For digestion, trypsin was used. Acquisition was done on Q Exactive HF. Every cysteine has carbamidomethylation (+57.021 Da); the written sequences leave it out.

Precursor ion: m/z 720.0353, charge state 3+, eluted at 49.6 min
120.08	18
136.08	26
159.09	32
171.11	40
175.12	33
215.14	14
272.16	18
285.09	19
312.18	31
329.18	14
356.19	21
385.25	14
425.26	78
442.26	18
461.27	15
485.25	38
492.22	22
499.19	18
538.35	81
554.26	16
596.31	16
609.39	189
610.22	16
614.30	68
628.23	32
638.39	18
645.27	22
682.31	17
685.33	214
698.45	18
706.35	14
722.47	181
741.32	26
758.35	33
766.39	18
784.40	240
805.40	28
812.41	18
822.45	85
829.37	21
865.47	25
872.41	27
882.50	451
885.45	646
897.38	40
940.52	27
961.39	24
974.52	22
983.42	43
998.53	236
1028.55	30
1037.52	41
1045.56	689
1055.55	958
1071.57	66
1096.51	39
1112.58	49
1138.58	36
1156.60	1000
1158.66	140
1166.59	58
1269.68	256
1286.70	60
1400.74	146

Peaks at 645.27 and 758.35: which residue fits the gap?
Delta = 113.08; match: leucine or isoleucine (L/I) (residue mass 113.08).

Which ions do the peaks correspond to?
175.12 y1; 312.18 y2; 425.26 y3; 538.35 y4; 609.39 y5; 722.47 y6; 882.50 y7; 1045.56 y8; 1158.66 y9; 1286.70 y10; 1400.74 y11; 645.27 b5; 758.35 b6; 865.47 y7-17; 1028.55 y8-17; 1269.68 y10-17; 499.19 b4-18; 628.23 b5-17; 741.32 b6-17; 983.42 b8-17; 1096.51 b9-17; 329.18 int SQL; 356.19 int QLN; 136.08 imm Y; 159.09 imm W

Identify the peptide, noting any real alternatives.
1. WDQSQLNQLYCLAIIHR (99%)

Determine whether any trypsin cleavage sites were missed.
None present.

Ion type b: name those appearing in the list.
b5 and b6.

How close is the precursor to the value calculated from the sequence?
theoretical_mz=720.0336; error=+2.4 ppm.

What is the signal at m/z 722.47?
m/z 722.47 corresponds to y6, i.e. the last 6 residues (LAIIHR), charge 1+.